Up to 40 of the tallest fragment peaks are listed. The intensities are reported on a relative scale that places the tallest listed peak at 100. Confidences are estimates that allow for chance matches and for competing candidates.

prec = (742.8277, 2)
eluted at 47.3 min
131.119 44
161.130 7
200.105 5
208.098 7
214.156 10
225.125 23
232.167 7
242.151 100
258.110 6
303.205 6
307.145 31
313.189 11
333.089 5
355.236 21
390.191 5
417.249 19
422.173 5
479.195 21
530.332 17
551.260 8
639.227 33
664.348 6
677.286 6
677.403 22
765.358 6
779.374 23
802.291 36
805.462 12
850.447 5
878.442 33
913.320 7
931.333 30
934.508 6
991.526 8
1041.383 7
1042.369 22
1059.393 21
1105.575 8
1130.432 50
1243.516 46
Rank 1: LQLAQEYC[Carbamidomethyl]GDC[Carbamidomethyl]K
How sure: 99%
Next best: nothing close
Modified residues: carbamidomethylation on C8 and carbamidomethylation on C11 | Chemical formula: C61H97N17O22S2 | Calculated monoisotopic mass: 1483.6436 Da | Error: -1.8 ppm | Explained intensity: 67% | Cleavages seen: 9 of 11 | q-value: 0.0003 | Measured neutral mass: 1483.641 Da | Specificity: one end was not made by the enzyme | Order not fixed by the main ion series: L1-Q2, C11-K12
Identified fragments:
int. AQ	200.105
a2	214.156
b2-NH3	225.125
b2	242.151
int. QE	258.110
y2	307.145
int. QLA	313.189
int. C[Carbamidomethyl]GD	333.089
b3	355.236
y3	422.173
y4	479.195
y5	639.227
y11-H2O^2+	677.286
y6	802.291
y7-H2O	913.320
y7	931.333
y8-H2O	1041.383
y8-NH3	1042.369
y8	1059.393
y9	1130.432
y10	1243.516

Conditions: The proteins were cleaved with trypsin. Measured on Orbitrap Exploris 480 (HCD).